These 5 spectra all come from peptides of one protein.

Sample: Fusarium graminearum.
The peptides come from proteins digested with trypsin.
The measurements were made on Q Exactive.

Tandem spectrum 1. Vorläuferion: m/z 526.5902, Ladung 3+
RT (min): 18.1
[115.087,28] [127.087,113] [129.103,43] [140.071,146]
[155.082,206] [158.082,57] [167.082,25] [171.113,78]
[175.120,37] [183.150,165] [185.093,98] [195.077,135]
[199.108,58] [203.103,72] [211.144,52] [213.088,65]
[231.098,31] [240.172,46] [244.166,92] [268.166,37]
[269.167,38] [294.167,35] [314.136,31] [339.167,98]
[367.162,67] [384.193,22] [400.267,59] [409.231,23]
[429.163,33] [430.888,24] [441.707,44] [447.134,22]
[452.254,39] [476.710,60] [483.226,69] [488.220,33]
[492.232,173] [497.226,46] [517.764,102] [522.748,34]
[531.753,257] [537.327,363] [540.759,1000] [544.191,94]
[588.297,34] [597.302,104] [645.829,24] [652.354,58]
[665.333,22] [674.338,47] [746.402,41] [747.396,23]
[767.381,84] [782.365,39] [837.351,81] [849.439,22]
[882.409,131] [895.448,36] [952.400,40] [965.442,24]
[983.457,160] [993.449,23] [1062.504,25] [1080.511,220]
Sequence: ETGPLPTDDDHRPK (very high)
Interpreted peaks: {"int GP-CO": 127.087, "y1-H2O": 129.103, "int GP": 155.082, "int PT-CO": 171.113, "int PL-CO": 183.150, "int PT": 199.108, "a2": 203.103, "int PL": 211.144, "b2-H2O": 213.088, "b2": 231.098, "y2": 244.166, "int GPL": 268.166, "y4(2+)": 269.167, "int HR": 294.167, "int PTD": 314.136, "b4-H2O": 367.162, "y6(2+)": 384.193, "y3": 400.267, "int PTDD": 429.163, "y11(3+)": 430.888, "y7(2+)": 441.707, "int TDDD": 447.134, "y8-H2O(2+)": 483.226, "y8(2+)": 492.232, "y9-H2O(2+)": 531.753, "y4": 537.327, "y9(2+)": 540.759, "int PTDDD": 544.191, "y10-H2O(2+)": 588.297, "y10(2+)": 597.302, "y11(2+)": 645.829, "y5": 652.354, "y12-H2O(2+)": 665.333, "y12(2+)": 674.338, "y6": 767.381, "y7": 882.409, "y8-H2O": 965.442, "y8": 983.457, "y9-H2O": 1062.504, "y9": 1080.511}

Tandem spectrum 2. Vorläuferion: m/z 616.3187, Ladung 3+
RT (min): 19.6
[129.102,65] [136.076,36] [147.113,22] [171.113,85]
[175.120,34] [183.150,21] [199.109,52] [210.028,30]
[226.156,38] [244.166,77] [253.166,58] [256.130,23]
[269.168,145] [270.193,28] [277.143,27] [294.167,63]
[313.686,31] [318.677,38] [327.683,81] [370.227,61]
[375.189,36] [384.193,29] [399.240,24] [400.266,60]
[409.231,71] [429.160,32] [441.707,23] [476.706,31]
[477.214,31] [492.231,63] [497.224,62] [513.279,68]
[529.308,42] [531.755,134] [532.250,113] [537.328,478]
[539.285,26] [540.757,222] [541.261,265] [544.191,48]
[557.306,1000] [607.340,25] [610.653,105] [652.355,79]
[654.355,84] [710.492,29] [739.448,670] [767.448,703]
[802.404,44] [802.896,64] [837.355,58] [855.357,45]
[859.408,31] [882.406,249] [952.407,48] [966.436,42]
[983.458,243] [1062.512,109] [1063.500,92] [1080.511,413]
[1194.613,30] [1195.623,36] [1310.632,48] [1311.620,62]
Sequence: LRETGPLPTDDDHRPK (very high)
Interpreted peaks: {"y1-H2O": 129.102, "y1": 147.113, "int PT-CO": 171.113, "int PT": 199.109, "y2-H2O": 226.156, "y2": 244.166, "b2-NH3": 253.166, "int TGP": 256.130, "y4(2+)": 269.168, "b2": 270.193, "int HR": 294.167, "b6-H2O(2+)": 318.677, "b6(2+)": 327.683, "y6-H2O(2+)": 375.189, "y6(2+)": 384.193, "b3": 399.240, "y3": 400.266, "int PTDD": 429.160, "y7(2+)": 441.707, "y8(2+)": 492.231, "a5": 529.308, "y9-H2O(2+)": 531.755, "y9-NH3(2+)": 532.250, "y4": 537.328, "b5-H2O": 539.285, "y9(2+)": 540.757, "y9(2+) iso1": 541.261, "int PTDDD": 544.191, "b5": 557.306, "precursor-NH3(3+)": 610.653, "y5": 652.355, "b6": 654.355, "a7": 739.448, "b7": 767.448, "b14(2+)": 802.404, "y7": 882.406, "y8-NH3": 966.436, "y8": 983.458, "y9-H2O": 1062.512, "y9-NH3": 1063.500, "y9": 1080.511, "b12": 1310.632}

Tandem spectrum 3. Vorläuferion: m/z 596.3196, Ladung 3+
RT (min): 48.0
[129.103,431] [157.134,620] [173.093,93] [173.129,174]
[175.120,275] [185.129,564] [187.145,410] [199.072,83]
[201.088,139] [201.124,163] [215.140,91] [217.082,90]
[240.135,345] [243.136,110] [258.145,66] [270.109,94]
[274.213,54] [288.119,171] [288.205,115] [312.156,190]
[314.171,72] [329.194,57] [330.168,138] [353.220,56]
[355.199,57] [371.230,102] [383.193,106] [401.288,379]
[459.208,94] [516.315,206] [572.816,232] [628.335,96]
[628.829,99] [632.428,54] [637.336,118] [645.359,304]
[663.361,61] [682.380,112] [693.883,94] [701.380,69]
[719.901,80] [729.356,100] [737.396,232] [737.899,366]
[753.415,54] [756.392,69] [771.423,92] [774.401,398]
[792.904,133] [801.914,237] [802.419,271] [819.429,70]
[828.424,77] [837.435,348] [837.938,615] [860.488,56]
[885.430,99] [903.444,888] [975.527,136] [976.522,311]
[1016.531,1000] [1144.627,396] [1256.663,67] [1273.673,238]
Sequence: IAESLEKLEEEDLLR (very high)
Interpreted peaks: {"a2": 157.134, "int AE-CO": 173.093, "int SL-CO": 173.129, "y1": 175.120, "b2": 185.129, "int ES-H2O": 199.072, "int AE": 201.088, "int SL": 201.124, "int LE-CO": 215.140, "int ES": 217.082, "int EK-H2O": 240.135, "int LE": 243.136, "int EK": 258.145, "int AES-H2O": 270.109, "int AES": 288.119, "y2": 288.205, "int ESL-H2O": 312.156, "b3": 314.171, "int ESL": 330.168, "int LEK-H2O": 353.220, "int LEK": 371.230, "b4-H2O": 383.193, "y3": 401.288, "int ESLE": 459.208, "y4": 516.315, "y9(2+)": 572.816, "y5-NH3": 628.335, "y10-NH3(2+)": 628.829, "y10(2+)": 637.336, "y5": 645.359, "y11(2+)": 693.883, "y12(2+)": 737.396, "y12(2+) iso1": 737.899, "b7-H2O": 753.415, "y6-H2O": 756.392, "b7": 771.423, "y6": 774.401, "y13-H2O(2+)": 792.904, "y13(2+)": 801.914, "y13(2+) iso1": 802.419, "y14-H2O(2+)": 828.424, "y14(2+)": 837.435, "y14(2+) iso1": 837.938, "y7-H2O": 885.430, "y7": 903.444, "y8": 1016.531, "y9": 1144.627, "y10": 1273.673}

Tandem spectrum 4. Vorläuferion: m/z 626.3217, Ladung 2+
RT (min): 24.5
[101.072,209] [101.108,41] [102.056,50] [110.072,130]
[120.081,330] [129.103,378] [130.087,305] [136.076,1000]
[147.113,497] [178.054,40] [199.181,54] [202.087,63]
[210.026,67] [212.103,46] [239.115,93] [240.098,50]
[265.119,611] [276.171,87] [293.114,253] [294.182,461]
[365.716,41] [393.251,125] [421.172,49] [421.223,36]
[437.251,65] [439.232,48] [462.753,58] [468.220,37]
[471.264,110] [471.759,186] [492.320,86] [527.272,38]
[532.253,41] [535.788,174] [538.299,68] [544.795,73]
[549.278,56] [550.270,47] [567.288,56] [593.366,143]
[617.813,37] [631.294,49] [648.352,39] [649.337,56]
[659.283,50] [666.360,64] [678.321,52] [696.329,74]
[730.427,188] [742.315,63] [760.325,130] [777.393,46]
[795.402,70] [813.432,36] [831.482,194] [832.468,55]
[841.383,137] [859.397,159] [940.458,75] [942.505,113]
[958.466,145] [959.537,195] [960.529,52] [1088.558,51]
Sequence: YEQTHTVVFK (very high)
Interpreted peaks: {"immonium Q": 101.072, "immonium K": 101.108, "immonium E": 102.056, "immonium H": 110.072, "immonium F": 120.081, "y1-H2O": 129.103, "y1-NH3": 130.087, "immonium Y": 136.076, "y1": 147.113, "int TH": 239.115, "a2": 265.119, "y2-H2O": 276.171, "b2": 293.114, "y2": 294.182, "y6(2+)": 365.716, "y3": 393.251, "b3": 421.172, "int HTVV": 437.251, "int THTV": 439.232, "int QTHT": 468.220, "y8-H2O(2+)": 471.264, "y8-NH3(2+)": 471.759, "y4": 492.320, "y9-H2O(2+)": 535.788, "y9(2+)": 544.795, "y5": 593.366, "precursor-NH3(2+)": 617.813, "b5": 659.283, "y6": 730.427, "b6-H2O": 742.315, "b6": 760.325, "y7": 831.482, "b7-H2O": 841.383, "b7": 859.397, "b8-H2O": 940.458, "y8-NH3": 942.505, "b8": 958.466, "y8": 959.537, "y9": 1088.558}

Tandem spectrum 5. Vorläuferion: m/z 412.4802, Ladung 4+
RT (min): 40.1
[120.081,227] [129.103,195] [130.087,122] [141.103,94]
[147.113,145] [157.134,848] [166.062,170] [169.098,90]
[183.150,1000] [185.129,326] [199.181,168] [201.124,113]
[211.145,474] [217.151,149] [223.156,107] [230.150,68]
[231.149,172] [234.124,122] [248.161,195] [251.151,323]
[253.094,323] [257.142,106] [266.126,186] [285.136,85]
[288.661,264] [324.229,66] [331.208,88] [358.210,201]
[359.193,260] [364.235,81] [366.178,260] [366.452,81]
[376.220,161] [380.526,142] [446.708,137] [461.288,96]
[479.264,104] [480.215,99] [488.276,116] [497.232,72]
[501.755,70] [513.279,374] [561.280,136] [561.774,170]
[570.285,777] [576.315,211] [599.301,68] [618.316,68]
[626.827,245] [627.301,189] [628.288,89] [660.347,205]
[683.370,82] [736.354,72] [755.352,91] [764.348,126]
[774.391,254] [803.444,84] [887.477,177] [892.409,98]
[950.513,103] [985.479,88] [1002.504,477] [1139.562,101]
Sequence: LAPIIHDLNFHQTK (very high)
Interpreted peaks: {"immonium F": 120.081, "y1-H2O": 129.103, "y1-NH3": 130.087, "int AP-CO": 141.103, "y1": 147.113, "a2": 157.134, "int AP": 169.098, "int PI-CO": 183.150, "b2": 185.129, "int PI": 211.145, "int IH-CO": 223.156, "y2-H2O": 230.150, "y2": 248.161, "int IH": 251.151, "int HD": 253.094, "y4(2+)": 257.142, "int HQ": 266.126, "int FH": 285.136, "int PII": 324.229, "y3-H2O": 358.210, "y3-NH3": 359.193, "int IIH": 364.235, "int IHD": 366.178, "y12(4+)": 366.452, "y3": 376.220, "y9(3+)": 380.526, "int PIIH": 461.288, "int IIHD": 479.264, "y8(2+)": 501.755, "y4": 513.279, "y9-H2O(2+)": 561.280, "y9-NH3(2+)": 561.774, "y9(2+)": 570.285, "int PIIHD": 576.315, "y10-NH3(2+)": 618.316, "y10(2+)": 626.827, "y5": 660.347, "y11(2+)": 683.370, "y6": 774.391, "y7": 887.477, "y8-NH3": 985.479, "y8": 1002.504, "y9": 1139.562}

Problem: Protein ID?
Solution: YEATS domain-containing protein (FUG_LOCUS133133, A0A4E9D6L7, Gibberella zeae).

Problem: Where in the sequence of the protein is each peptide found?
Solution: LAPIIHDLNFHQTK (95-108), YEQTHTVVFK (109-118), LRETGPLPTDDDHRPK (128-143), ETGPLPTDDDHRPK (130-143), IAESLEKLEEEDLLR (161-175).

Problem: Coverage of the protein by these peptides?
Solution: Sequence coverage is 24% (55 of 231 residues).